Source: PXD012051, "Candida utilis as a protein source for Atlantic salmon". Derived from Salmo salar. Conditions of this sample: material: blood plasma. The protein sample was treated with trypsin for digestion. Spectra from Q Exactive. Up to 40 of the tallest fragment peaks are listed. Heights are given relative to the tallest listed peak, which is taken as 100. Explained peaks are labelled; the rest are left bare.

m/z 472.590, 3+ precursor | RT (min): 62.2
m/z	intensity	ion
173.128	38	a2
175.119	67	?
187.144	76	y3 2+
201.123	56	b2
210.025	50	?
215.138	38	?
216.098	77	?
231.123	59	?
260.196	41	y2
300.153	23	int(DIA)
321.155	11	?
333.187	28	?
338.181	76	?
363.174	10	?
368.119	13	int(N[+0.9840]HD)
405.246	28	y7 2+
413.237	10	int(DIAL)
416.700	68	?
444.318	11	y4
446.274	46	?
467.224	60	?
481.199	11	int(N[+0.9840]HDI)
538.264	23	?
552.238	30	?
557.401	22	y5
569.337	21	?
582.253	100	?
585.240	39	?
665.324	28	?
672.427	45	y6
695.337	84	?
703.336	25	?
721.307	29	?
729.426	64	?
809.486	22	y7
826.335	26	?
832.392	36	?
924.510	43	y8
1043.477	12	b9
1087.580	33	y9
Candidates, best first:
  ISQYN[+0.9840]HDIALLK	98%
Monoisotopic mass: 1414.7456 Da; Intensity explained: 31%; Bonds covered: 9 of 11; Stretches of unproven order: I1-S2, L11-K12